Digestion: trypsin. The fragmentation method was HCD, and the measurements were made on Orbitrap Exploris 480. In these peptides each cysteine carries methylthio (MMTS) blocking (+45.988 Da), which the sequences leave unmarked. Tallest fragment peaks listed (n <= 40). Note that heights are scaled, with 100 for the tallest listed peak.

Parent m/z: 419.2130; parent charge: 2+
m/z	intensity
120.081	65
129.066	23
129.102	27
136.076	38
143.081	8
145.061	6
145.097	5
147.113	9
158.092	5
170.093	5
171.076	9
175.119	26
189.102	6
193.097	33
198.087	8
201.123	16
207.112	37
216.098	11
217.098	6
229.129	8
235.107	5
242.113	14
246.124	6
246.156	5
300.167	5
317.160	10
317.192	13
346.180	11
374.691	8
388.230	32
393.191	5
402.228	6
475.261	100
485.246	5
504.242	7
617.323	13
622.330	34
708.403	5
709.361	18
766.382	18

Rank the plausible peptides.
AGSFSAAAR - near certain

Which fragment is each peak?
m/z 475.261: y5
m/z 120.081: Imm-F
m/z 207.112: internal SF-CO
m/z 622.330: y6
m/z 388.230: y4
m/z 175.119: y1
m/z 129.066: b2
m/z 709.361: y7
m/z 766.382: y8
m/z 317.192: y3
m/z 216.098: b3
m/z 346.180: y7-H2O++
m/z 198.087: b3-H2O
m/z 374.691: y8-H2O++
m/z 229.129: y2-NH3
m/z 143.081: internal AA
m/z 217.098: internal SF-H2O
m/z 145.061: internal GS
m/z 300.167: y3-NH3
m/z 158.092: y1-NH3
m/z 246.156: y2
m/z 235.107: internal SF